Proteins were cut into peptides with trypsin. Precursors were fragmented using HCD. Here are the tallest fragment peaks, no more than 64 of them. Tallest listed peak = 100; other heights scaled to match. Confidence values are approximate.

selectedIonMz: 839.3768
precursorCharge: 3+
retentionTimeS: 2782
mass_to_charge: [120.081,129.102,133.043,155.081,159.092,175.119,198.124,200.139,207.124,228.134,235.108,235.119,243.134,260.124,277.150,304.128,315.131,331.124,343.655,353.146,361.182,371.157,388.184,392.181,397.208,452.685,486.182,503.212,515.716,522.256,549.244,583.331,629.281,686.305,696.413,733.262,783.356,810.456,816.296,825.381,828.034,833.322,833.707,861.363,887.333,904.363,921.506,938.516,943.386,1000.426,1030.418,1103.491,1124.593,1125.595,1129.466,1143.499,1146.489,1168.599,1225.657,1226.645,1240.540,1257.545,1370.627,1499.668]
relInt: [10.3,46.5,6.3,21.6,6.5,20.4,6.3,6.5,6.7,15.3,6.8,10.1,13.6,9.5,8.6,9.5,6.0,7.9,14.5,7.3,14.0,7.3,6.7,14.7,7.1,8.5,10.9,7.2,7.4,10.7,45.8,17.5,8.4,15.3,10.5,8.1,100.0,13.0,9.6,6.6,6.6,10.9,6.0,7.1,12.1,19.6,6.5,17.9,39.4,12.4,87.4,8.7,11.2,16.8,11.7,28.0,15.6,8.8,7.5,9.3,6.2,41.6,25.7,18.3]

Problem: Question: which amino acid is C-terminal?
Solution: Arginine (R).

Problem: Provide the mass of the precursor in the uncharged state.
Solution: 2515.109 Da, the result of (m/z minus 1.00728) times 3.

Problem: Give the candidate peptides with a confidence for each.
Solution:
1) (carb)-KSEDSGADALELNLSC(cam)PHGMGER [99%]

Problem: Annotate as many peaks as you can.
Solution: y1 175.119, y3 361.182, y5 549.244, y6 686.305, y6²⁺ 343.655, y7 783.356, y7²⁺ 392.181, y8 943.386, y9 1030.418, y9²⁺ 515.716, y10 1143.499, y11 1257.545, y11²⁺ 629.281, y12 1370.627, y13 1499.668, b3 388.184, b4 503.212, b8 833.322, b9 904.363, b9²⁺ 452.685, b11 1146.489, b3-NH3 371.157, b4-NH3 486.182, b6-H2O²⁺ 315.131, b8-NH3 816.296, b9-NH3 887.333, b10-NH3 1000.426, b11-NH3 1129.466, prec-NH3³⁺ 833.707, internal-LN-CO 200.139, internal-PH-CO 207.124, internal-LN 228.134, internal-PH 235.119, internal-LE 243.134, internal-DSGA 331.124, imm C(cam) 133.043